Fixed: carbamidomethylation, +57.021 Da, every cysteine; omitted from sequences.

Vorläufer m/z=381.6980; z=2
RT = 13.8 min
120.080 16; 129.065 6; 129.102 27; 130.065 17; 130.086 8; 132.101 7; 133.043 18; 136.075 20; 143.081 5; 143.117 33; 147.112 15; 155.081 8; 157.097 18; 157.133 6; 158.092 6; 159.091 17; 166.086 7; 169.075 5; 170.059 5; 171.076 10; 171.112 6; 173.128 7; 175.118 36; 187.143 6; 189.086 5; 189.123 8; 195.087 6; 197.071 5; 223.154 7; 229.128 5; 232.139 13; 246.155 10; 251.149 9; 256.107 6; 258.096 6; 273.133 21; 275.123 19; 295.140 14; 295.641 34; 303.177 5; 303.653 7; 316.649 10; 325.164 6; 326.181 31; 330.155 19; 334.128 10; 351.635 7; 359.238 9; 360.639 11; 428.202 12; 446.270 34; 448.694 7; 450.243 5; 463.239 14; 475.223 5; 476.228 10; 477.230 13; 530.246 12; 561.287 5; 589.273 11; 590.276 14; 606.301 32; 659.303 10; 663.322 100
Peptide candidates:
- VGCSIAR - 0.99
Chemical formula: C30H55N11O10S; Theoretical neutral mass: 761.3854 Da; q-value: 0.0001; Taxon: Mus musculus; Precursor neutral mass: 761.381 Da; Residues the ladder does not order: none
Interpreted peaks: 175.118 = y1 +R, 246.155 = y2 +A, 359.238 = y3 +I, 446.270 = y4 +S, 606.301 = y5 +C, 303.653 = y5 2+, 663.322 = y6 +G, 157.097 = b2 +VG, 158.092 = y1-NH3, 229.128 = y2-NH3, 589.273 = y5-NH3, 295.140 = y5-NH3 2+, 129.102 = a2, 133.043 = imm C(cam)

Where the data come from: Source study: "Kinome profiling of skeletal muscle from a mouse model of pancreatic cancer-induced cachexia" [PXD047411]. Material from Mus musculus was analysed. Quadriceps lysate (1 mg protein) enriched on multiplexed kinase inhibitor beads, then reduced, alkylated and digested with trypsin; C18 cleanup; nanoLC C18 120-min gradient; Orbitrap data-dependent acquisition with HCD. Sample details: strain: C57BL/6J; material: quadriceps muscle; extract: multiplexed kinase inhibitor bead enrichment. Proteins were cut into peptides with trypsin. Mass spectrometer Q Exactive HF, fragmentation HCD.